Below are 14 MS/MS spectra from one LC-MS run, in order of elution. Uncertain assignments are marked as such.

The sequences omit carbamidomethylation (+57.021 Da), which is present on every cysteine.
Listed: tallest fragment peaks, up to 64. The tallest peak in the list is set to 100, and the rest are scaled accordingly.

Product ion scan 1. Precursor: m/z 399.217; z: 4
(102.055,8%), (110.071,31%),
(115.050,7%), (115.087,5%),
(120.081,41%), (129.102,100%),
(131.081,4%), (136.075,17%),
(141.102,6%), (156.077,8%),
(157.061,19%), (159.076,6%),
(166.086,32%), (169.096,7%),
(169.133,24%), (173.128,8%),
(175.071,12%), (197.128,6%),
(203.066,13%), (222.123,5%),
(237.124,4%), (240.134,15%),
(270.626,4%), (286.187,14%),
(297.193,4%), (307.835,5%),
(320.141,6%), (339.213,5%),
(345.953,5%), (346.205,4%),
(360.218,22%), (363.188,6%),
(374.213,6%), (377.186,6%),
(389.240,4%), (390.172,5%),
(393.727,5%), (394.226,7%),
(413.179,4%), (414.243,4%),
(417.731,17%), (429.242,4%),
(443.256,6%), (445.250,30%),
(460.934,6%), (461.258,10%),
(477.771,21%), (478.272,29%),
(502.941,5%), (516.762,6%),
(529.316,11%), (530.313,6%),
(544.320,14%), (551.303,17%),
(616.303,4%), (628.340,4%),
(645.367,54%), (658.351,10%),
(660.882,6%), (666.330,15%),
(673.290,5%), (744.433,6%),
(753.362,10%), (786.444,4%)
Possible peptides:
- SDASVRHPVTVARAQ 99%
Modified residues: none; Taxon: Homo sapiens
Labelled peaks: y6 at 645.367 | Imm-H at 110.071 | y4 at 445.250 | y5 at 544.320 | b2 at 203.066 | a2 at 175.071 | b7 at 753.362 | b7^2 at 377.186 | y12^2 at 660.882 | y3 at 374.213 | b10-18^2 at 516.762 | y7 at 744.433 | y14^3 at 502.941 | int. ASVR at 414.243 | b6 at 616.303 | y6-17 at 628.340

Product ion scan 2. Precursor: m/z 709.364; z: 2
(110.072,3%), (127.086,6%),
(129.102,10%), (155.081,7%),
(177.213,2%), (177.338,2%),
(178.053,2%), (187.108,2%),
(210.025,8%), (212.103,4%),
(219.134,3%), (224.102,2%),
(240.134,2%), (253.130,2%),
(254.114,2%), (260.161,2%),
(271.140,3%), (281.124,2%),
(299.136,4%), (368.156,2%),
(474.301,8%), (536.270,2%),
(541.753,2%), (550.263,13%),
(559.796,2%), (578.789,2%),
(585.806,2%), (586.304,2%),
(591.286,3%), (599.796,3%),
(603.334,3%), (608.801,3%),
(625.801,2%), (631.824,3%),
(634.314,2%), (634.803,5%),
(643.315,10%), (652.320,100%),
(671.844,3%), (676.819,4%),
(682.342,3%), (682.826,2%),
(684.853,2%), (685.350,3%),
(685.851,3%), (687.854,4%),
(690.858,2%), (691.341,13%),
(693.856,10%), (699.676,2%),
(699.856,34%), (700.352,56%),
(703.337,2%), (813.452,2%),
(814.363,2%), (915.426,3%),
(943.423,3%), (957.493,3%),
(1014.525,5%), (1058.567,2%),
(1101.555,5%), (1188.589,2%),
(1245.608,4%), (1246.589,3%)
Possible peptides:
- GPGSSGGSARERVSL with an M+1 precursor 99%
Modified residues: none; Taxon: Homo sapiens
Labelled peaks: prec-17^2 at 700.352 | prec-18^2 at 699.856 | b12^2 at 550.263 | b14^2 at 643.315 | y4 at 474.301 | b2 at 155.081 | a2 at 127.086 | b14-17^2 at 634.803 | y11-17 at 1101.555 | y10-17 at 1014.525 | b3 at 212.103 | b4 at 299.136 | y13-17 at 1245.608 | b11 at 943.423 | y9-17 at 957.493 | y5 at 603.334 | y14-17^2 at 671.844 | y2 at 219.134 | b13-17^2 at 591.286 | b13^2 at 599.796 | a4 at 271.140 | y13^2 at 631.824 | a11 at 915.426 | b12-17^2 at 541.753 | b4-18 at 281.124 | b14-18^2 at 634.314 | y12-17 at 1188.589 | b5-18 at 368.156 | int. VS at 187.108 | y7-17 at 813.452 | y11^2 at 559.796

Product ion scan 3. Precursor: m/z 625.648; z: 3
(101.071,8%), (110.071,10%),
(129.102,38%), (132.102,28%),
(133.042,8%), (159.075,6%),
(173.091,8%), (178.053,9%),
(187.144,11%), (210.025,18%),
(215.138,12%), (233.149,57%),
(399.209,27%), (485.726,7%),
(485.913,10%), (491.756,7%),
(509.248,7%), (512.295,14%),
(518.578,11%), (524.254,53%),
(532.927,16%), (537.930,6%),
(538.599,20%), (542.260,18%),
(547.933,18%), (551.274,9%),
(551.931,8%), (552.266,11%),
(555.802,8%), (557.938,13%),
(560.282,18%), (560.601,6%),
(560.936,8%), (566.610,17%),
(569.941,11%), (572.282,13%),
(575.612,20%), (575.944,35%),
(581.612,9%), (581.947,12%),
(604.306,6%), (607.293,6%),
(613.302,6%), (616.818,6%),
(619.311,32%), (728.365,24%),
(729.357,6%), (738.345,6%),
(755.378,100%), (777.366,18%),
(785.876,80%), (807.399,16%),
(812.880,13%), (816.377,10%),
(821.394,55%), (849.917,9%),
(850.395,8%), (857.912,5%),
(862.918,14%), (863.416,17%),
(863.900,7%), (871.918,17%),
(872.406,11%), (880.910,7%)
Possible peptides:
- RNQIQDARKACNDATL with an M+1 precursor 99%
Modified residues: only the fixed ones; Taxon: Homo sapiens
Labelled peaks: b6 at 755.378 | b13^2 at 785.876 | y2 at 233.149 | b14^2 at 821.394 | prec-18^3 at 619.311 | y1 at 132.102 | b3 at 399.209 | b12^2 at 728.365 | y10^2 at 560.282 | b13-17^2 at 777.366 | b15-18^2 iso1 at 863.416 | b15^2 at 871.918 | b15-18^2 at 862.918 | b4 at 512.295 | b14-17^2 at 812.880 | y2-18 at 215.138 | y10-18^2 at 551.274 | Imm-C(cam) at 133.042 | b9^2 at 555.802 | Imm-Q at 101.071 | int. AT at 173.091 | b8^2 at 491.756 | b6-17 at 738.345 | y13-18^2 at 729.357

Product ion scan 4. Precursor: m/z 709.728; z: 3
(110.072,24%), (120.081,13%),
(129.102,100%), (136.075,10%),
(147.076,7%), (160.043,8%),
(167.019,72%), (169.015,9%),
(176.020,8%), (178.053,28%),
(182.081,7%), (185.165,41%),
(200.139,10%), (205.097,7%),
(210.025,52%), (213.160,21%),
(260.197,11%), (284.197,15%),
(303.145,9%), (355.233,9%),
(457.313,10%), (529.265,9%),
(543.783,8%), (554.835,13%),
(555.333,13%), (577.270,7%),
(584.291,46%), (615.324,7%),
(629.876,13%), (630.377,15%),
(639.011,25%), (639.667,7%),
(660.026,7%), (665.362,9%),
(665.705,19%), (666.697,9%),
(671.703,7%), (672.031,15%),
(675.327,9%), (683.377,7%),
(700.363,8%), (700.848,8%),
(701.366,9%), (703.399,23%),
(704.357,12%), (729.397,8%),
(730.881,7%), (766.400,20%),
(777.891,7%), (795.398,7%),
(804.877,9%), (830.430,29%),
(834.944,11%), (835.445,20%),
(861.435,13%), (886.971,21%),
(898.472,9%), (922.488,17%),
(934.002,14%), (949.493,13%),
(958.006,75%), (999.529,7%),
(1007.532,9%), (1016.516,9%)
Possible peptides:
- IVAAIQAEKNRAGSSRQSIQ 90%
Modified residues: none
Labelled peaks: y18^2 at 958.006 | a2 at 185.165 | y15^2 at 830.430 | y18^3 at 639.011 | b2 at 213.160 | y16^2 at 886.971 | y14^2 at 766.400 | y17^2 at 922.488 | y19^3 at 672.031 | b3 at 284.197 | y18-17^2 at 949.493 | b4 at 355.233 | y13^2 at 730.881 | y1 at 147.076

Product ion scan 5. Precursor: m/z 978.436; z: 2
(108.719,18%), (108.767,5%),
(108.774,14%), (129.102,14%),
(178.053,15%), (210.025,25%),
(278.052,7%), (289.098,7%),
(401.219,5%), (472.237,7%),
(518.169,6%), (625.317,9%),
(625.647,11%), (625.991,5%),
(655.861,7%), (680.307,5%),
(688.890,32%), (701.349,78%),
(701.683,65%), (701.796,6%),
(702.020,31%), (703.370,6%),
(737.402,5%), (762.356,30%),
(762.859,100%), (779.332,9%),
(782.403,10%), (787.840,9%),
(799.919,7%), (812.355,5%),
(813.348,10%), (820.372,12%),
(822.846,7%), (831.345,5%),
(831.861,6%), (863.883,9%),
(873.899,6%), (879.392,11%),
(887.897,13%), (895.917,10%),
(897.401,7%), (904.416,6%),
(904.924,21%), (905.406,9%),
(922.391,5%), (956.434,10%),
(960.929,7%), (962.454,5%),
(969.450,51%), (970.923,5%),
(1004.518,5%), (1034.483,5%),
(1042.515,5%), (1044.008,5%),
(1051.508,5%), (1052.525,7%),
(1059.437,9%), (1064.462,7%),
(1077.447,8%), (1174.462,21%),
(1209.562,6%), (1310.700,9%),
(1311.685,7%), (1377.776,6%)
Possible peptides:
- CQGGDFTRHN[Deamidated]GTGGKSIY 90%
Modified residues: deamidation on N10; Taxon: Homo sapiens
Labelled peaks: prec-18^2 at 969.450 | b10 at 1174.462 | b17^2 at 887.897 | b17-17^2 at 879.392 | y8 at 782.403 | b15-17^2 at 779.332 | b15^2 at 787.840 | b9 at 1059.437 | b2 at 289.098 | b16-17^2 at 822.846 | b5 at 518.169 | b8 at 922.391 | b16^2 at 831.345 | y10 at 1034.483

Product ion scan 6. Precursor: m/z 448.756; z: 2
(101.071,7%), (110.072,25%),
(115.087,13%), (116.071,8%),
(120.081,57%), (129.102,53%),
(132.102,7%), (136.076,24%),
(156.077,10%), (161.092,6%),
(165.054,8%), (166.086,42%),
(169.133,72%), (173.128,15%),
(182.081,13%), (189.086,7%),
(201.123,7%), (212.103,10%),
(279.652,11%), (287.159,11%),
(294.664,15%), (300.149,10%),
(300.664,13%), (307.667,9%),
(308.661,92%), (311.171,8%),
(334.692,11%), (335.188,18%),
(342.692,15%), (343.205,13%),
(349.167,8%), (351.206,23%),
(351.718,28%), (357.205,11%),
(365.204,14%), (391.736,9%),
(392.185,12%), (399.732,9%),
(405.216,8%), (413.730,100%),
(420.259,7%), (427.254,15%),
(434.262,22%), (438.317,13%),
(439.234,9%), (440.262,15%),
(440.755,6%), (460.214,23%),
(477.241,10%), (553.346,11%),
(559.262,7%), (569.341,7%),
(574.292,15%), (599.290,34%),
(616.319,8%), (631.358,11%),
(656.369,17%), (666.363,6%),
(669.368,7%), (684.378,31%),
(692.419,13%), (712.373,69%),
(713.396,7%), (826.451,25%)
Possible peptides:
- KKYPNVF with an M+1 precursor 45%
Labelled peaks: Imm-F at 120.081 | y1 at 166.086 | Imm-Y at 136.076 | b5 at 631.358 | b6-17^2 at 357.205 | b5-17^2 at 307.667 | b3 at 420.259 | b6-17 at 713.396

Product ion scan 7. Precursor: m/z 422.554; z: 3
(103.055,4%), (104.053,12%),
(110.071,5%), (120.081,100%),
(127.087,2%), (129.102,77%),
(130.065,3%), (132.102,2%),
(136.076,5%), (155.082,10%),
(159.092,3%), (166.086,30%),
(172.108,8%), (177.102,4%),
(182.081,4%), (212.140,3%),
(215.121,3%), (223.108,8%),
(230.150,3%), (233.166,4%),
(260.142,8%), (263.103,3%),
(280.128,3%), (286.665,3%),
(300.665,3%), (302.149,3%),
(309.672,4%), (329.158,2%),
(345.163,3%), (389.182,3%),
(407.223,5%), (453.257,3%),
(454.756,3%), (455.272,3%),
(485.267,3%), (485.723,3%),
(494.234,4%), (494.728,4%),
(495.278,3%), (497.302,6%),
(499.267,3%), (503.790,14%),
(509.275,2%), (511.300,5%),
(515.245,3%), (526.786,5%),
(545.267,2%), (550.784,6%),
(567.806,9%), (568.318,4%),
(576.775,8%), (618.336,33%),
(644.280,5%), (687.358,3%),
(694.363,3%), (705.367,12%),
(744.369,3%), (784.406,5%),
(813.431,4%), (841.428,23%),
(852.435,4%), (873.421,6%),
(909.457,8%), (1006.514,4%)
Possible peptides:
- MKPGFSPR[Dimethyl]GGGF 85%
Modified residues: dimethylation on R8; Taxon: Homo sapiens
Labelled peaks: Imm-F at 120.081 | y6 at 618.336 | y1 at 166.086 | Imm-M at 104.053 | y7 at 705.367 | int. PG at 155.082 | y11^2 at 567.806 | y9 at 909.457 | y2 at 223.108 | b2 at 260.142 | b11^2 at 550.784 | y10 at 1006.514 | y6^2 at 309.672 | y8 at 852.435 | y3 at 280.128 | int. PGF at 302.149 | int. PR[Dimethyl]GGG at 453.257 | int. PGFS at 389.182 | y7-18 at 687.358 | int. PG-28 at 127.087

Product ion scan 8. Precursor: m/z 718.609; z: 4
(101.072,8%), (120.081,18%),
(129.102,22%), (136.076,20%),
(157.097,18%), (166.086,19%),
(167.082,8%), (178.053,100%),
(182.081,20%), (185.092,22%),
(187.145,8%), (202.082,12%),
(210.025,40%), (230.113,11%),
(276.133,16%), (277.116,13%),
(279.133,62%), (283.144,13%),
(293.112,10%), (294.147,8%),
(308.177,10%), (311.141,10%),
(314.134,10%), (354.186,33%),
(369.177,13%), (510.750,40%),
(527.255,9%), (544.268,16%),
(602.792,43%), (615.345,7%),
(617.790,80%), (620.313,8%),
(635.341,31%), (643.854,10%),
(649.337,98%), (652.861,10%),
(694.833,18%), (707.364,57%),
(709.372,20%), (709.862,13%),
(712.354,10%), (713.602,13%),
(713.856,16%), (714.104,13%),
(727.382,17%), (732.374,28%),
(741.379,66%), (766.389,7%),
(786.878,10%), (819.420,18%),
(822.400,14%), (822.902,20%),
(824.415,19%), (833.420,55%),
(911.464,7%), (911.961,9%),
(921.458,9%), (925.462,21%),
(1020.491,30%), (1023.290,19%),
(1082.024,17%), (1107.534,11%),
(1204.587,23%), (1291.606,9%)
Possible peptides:
- ERVRMGPSSSPIPSPSPSPTDPKRCF with an M+2 precursor 90%
Modified residues: only the fixed ones; Taxon: Homo sapiens
Labelled peaks: b12^2 at 649.337 | b14^2 at 741.379 | y5 at 707.364 | b16^2 at 833.420 | y10^2 at 602.792 | y8^2 at 510.750 | y5^2 at 354.186 | y8 at 1020.491 | b14-18^2 at 732.374 | y10 at 1204.587 | int. PS at 185.092 | b18^2 at 925.462 | y1 at 166.086 | b16-18^2 at 824.415 | Imm-F at 120.081 | int. PS-28 at 157.097 | y12^2 at 694.833 | b21^2 at 1082.024 | b10^2 at 544.268 | prec-17^4 at 713.856 | prec-17^4 iso1 at 714.104 | int. PSPS at 369.177 | prec-18^4 at 713.602 | int. PTD at 314.134 | y14^2 at 786.878 | b6-17 at 712.354 | y11 at 1291.606 | int. PS-18 at 167.082

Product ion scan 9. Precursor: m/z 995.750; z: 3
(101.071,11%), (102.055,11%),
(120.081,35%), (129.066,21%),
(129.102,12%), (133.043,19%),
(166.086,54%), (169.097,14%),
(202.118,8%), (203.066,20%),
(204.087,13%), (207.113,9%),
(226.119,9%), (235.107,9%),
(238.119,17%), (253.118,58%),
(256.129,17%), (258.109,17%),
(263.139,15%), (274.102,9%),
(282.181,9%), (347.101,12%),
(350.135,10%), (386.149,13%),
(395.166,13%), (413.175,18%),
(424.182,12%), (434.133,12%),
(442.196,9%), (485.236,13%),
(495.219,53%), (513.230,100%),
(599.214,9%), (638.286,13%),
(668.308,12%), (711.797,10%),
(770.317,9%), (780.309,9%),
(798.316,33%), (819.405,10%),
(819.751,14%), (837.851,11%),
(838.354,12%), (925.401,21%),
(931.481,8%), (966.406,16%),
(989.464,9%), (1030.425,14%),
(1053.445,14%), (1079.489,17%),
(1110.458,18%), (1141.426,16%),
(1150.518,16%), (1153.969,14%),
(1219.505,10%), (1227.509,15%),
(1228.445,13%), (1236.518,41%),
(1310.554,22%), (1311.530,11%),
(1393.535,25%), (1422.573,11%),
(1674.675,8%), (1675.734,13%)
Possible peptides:
- GAEPSAPGGGGSPGACPALGTKSCSSSCADSF with an M+1 precursor 90%
Modified residues: only the fixed ones; Taxon: Homo sapiens
Labelled peaks: b6 at 513.230 | y2 at 253.118 | y1 at 166.086 | b6-18 at 495.219 | y26^2 at 1236.518 | Imm-F at 120.081 | y13 at 1393.535 | b16 at 1310.554 | b2 at 129.066 | b12 at 925.401 | int. DS at 203.066 | Imm-C(cam) at 133.043 | int. PGGGGS at 413.175 | int. PSA-18 at 238.119 | b14 at 1079.489 | b3 at 258.109 | int. PSA at 256.129 | b15 at 1150.518 | y26-18^2 at 1227.509 | y20^2 at 1030.425 | int. AP at 169.097 | a6 at 485.236 | int. PGAC at 386.149 | y16^2 iso1 at 838.354 | int. SCAD at 434.133 | int. CAD at 347.101 | b5-18 at 424.182 | y16^2 at 837.851 | Imm-E at 102.055 | a2 at 101.071 | y3-18 at 350.135 | int. APG at 226.119 | b5 at 442.196 | int. ADS at 274.102 | y2-18 at 235.107 | y5 at 599.214 | int. PAL at 282.181

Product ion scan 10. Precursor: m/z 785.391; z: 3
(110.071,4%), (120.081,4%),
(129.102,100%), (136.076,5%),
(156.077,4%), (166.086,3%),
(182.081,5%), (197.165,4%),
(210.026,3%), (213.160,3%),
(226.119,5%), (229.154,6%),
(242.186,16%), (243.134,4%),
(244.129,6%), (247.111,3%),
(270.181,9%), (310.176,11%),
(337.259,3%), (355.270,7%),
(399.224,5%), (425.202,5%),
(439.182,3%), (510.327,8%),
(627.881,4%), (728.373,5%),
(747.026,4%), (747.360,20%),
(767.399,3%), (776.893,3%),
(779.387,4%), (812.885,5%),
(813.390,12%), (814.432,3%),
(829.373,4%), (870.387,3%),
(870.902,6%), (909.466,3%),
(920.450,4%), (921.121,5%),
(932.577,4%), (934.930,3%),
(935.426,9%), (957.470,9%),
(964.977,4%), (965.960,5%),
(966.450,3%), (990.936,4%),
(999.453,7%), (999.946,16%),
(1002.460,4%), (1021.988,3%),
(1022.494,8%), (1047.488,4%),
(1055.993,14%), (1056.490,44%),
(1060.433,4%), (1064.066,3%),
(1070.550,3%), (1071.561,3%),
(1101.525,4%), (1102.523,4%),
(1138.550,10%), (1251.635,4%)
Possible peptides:
- IKLEEDGGCVIGGDRSLQDKY with an M+2 precursor 99%
Modified residues: only the fixed ones; Taxon: Homo sapiens
Labelled peaks: y19^2 iso1 at 1056.490 | y13-17^2 at 747.360 | b2 at 242.186 | y19^2 at 1055.993 | y15^2 iso1 at 813.390 | y2 at 310.176 | y10 at 1138.550 | y17^2 iso1 at 935.426 | int. VIG at 270.181 | b19^2 iso1 at 1022.494 | b3 at 355.270 | y18^2 at 999.453 | b6 at 728.373 | y15^2 at 812.885 | y1 at 182.081 | Imm-Y at 136.076 | y3 at 425.202 | y11 at 1251.635 | b10 iso1 at 1102.523 | b10 at 1101.525 | y20^3 at 747.026 | y18-17^2 at 990.936 | b9 at 1002.460 | y19-17^2 at 1047.488 | y17^2 at 934.930 | b3-18 at 337.259 | b7-18 at 767.399 | y16^2 at 870.387 | y7 at 909.466 | b19^2 at 1021.988

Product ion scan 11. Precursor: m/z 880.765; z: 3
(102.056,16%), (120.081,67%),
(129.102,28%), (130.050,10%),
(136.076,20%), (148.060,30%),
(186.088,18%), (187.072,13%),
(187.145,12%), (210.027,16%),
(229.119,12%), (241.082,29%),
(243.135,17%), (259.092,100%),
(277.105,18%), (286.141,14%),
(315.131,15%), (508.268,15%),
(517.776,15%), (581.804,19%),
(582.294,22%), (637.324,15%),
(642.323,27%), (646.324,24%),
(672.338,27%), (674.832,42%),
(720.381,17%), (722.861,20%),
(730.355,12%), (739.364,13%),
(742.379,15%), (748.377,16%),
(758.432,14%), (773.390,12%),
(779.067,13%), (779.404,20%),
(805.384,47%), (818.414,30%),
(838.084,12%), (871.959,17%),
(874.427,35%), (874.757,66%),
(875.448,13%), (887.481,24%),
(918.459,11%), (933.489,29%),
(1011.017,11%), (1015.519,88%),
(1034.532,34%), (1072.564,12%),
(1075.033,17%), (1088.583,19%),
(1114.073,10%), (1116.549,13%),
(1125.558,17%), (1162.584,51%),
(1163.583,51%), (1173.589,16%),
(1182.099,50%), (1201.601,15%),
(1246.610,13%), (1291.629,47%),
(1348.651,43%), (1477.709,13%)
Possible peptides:
- ADVEARYPLFEGQETGKKETIEE with an M+1 precursor 99%
Modified residues: none; Taxon: Homo sapiens
Labelled peaks: y2-18 at 259.092 | b9 at 1015.519 | Imm-F at 120.081 | prec-17^3 at 874.757 | y10 at 1163.583 | b10 at 1162.584 | b21^2 at 1182.099 | b11 at 1291.629 | b7 at 805.384 | b12 at 1348.651 | b12^2 at 674.832 | prec-18^3 at 874.427 | y9 at 1034.532 | y21^3 at 818.414 | y1 at 148.060 | y8 at 933.489 | b6 at 642.323 | int. PLFEGQ at 672.338 | b11^2 at 646.324 | y10^2 at 582.294 | Imm-Y at 136.076 | b10^2 at 581.804 | int. GQ at 186.088 | y2 at 277.105 | b19^2 at 1075.033 | b20^2 at 1125.558 | int. IE at 243.135 | y6 at 748.377 | Imm-E at 102.056 | b21-17^2 at 1173.589 | b9^2 at 508.268 | int. EGQ at 315.131 | y9^2 at 517.776 | b11-18^2 at 637.324 | b3 at 286.141 | y13 at 1477.709 | y13^2 at 739.364 | b2 at 187.072 | b20-18^2 at 1116.549 | b22^2 at 1246.610 | int. VE at 229.119 | y6-18 at 730.355 | y1-18 at 130.050

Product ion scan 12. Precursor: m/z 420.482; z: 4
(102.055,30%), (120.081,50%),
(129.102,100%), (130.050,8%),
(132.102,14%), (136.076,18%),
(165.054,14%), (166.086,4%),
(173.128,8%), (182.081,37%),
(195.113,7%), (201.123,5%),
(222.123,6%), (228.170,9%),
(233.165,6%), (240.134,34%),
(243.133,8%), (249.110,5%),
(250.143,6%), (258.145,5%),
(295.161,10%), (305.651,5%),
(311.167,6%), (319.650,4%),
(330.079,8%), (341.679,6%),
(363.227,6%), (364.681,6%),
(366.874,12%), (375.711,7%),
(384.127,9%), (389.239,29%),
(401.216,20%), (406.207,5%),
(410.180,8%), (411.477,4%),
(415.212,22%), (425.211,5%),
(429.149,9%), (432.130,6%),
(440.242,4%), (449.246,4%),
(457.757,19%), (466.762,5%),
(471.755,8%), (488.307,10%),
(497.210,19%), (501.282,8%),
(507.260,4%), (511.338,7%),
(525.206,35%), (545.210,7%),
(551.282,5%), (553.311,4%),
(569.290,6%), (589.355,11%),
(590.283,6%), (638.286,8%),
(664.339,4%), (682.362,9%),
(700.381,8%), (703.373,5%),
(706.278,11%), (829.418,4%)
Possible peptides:
- EKAGGKEFLETVKEL with an M+1 precursor 90%
Modified residues: none; Taxon: Homo sapiens
Labelled peaks: Imm-F at 120.081 | b2-18 at 240.134 | a1 at 102.055 | y3 at 389.239 | b8-18^2 at 415.212 | y1 at 132.102 | y5 at 589.355 | y4 at 488.307 | y2-18 at 243.133 | y6-18 at 700.381 | b9-18^2 at 471.755 | b7-18^2 at 341.679 | b3-18 at 311.167 | b2 at 258.145 | b5-18 at 425.211 | b6-18 at 553.311 | b8-18 at 829.418

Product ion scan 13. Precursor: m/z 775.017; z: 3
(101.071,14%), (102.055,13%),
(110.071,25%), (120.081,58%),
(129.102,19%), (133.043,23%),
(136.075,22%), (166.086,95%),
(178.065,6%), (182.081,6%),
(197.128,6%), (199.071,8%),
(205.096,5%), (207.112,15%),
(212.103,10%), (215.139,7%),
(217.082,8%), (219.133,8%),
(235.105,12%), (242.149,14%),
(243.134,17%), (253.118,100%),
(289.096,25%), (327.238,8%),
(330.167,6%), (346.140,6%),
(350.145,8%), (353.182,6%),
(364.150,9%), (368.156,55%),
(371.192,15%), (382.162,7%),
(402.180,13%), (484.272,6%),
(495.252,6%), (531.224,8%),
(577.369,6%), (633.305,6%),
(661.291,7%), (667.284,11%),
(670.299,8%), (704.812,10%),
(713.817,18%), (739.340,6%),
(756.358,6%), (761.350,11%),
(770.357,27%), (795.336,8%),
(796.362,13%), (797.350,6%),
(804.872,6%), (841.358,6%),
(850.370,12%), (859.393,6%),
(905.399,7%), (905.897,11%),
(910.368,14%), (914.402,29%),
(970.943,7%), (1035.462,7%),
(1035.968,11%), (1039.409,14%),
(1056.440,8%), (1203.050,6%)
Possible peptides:
- TEHPMAGADEKTASLCQLESF with an M+1 precursor 99%
Modified residues: only the fixed ones; Taxon: Homo sapiens
Labelled peaks: y2 at 253.118 | y1 at 166.086 | Imm-F at 120.081 | b3 at 368.156 | b17^2 at 914.402 | b15^2 at 770.357 | Imm-H at 110.071 | int. CQ at 289.096 | Imm-C(cam) at 133.043 | b14^2 at 713.817 | int. LE at 243.134 | int. QLE at 371.192 | int. QL at 242.149 | b9 at 910.368 | b10 at 1039.409 | Imm-Q at 101.071 | int. LCQ at 402.180 | Imm-E at 102.055 | b16^2 at 850.370 | y2-18 at 235.105 | b6 at 667.284 | b15-18^2 at 761.350 | b19^2 iso1 at 1035.968 | b17-17^2 at 905.897 | b14-18^2 at 704.812 | y3-18 at 364.150 | b8 at 795.336 | int. ES at 217.082 | int. CQLE at 531.224 | int. ES-18 at 199.071 | b3-18 at 350.145 | b13^2 at 670.299 | int. LE-28 at 215.139 | b19^2 at 1035.462 | b17-18^2 at 905.399 | b18^2 at 970.943 | b13-18^2 at 661.291 | y3 at 382.162 | y11-18^2 at 633.305 | int. LES at 330.167 | b16-18^2 at 841.358 | int. QLE-18 at 353.182

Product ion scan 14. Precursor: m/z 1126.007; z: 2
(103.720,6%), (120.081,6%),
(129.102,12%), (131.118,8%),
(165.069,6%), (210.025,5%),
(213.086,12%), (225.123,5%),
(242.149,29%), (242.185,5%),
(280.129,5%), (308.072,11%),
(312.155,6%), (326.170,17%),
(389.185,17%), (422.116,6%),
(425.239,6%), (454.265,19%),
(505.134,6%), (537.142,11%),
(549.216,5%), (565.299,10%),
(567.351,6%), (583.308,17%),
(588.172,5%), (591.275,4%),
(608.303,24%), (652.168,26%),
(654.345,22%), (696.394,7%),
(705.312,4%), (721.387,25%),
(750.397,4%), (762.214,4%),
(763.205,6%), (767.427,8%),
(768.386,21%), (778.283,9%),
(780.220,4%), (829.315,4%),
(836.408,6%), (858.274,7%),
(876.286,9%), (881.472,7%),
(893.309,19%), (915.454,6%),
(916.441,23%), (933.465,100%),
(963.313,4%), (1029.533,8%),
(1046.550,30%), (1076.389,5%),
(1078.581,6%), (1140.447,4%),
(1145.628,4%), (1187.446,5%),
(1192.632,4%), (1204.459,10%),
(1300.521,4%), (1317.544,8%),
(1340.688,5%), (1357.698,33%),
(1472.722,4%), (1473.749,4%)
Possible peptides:
- LQM[Oxidation]CNDDPDVLPDLKEANF with an M+1 precursor 99%
Modified residues: oxidation on M3; Taxon: Homo sapiens
Labelled peaks: y8 at 933.465 | y12 at 1357.698 | y9 at 1046.550 | b2 at 242.149 | y6 at 721.387 | y5 at 608.303 | y8-17 at 916.441 | int. PDLKEA at 654.345 | int. PDLK at 454.265 | b7 at 893.309 | int. PDLKE at 583.308 | b3 at 389.185 | int. LPD at 326.170 | int. DP at 213.086 | int. M[Oxidation]C at 308.072 | int. M[Oxidation]CND at 537.142 | b10 at 1204.459 | b6 at 778.283 | b7-17 at 876.286 | y9-17 at 1029.533 | b11 at 1317.544 | y8-18 at 915.454 | Imm-F at 120.081 | int. PDVL at 425.239 | int. CNDD at 505.134 | y7 at 836.408 | int. M[Oxidation]CN at 422.116 | int. PDV at 312.155 | b2-17 at 225.123 | y2 at 280.129 | int. LK at 242.185 | b4 at 549.216 | y10 at 1145.628 | b7-64 at 829.315 | y5-17 at 591.275 | b11-17 at 1300.521 | y13 at 1472.722

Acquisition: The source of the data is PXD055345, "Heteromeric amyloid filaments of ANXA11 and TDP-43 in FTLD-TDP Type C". Species: Homo sapiens. Sarkosyl-insoluble filaments, HFIP disassembly, urea, reduction/alkylation, chymotrypsin digestion, STAGE-tip fractionation (5-60% MeCN), nanoLC C18, Q Exactive Plus, DDA top15. Experimental condition: material: prefrontal cortex, sarkosyl-insoluble filament extract; clinical group: FTLD-TDP type C; extract: sarkosyl-insoluble, chymotrypsin digest; fraction: 2. The proteins were cleaved with chymotrypsin. Peptides were fragmented with HCD and the spectra were recorded on Q Exactive Plus.